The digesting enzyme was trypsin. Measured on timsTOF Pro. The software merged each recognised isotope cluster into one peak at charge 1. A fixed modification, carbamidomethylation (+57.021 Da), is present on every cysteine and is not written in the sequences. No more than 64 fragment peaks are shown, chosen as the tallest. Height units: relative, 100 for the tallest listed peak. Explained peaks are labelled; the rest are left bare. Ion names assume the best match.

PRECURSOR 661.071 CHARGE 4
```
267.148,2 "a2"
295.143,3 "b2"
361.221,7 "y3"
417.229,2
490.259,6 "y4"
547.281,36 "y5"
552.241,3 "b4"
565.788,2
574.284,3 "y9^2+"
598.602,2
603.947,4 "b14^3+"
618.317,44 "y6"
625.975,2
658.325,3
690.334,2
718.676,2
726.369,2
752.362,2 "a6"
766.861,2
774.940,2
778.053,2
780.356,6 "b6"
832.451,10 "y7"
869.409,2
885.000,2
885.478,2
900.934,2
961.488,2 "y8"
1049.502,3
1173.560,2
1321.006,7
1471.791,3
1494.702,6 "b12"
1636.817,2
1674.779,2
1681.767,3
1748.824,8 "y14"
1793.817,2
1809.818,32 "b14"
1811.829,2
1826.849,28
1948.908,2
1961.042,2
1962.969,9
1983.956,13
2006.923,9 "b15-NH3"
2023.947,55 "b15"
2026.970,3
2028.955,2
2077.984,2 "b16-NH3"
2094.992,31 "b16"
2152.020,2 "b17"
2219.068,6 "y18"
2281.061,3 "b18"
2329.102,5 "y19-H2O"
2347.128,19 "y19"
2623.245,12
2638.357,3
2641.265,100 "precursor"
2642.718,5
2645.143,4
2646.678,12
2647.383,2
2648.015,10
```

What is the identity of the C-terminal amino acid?
Arginine [R].

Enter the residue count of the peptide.
Length: 21 residues.

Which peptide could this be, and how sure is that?
FFQEEVIPHHTEWEK[+86.0368]AGEVSR - probable

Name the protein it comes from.
Long-chain specific acyl-CoA dehydrogenase, mitochondrial (Acadl, P51174), residues 67 to 87.

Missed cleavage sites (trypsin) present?
No, none.

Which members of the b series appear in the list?
b2, b4, b6, b12, b14, b15, b16, b17 and b18.

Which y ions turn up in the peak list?
y3, y4, y5, y6, y7, y8, y9, y14, y18 and y19.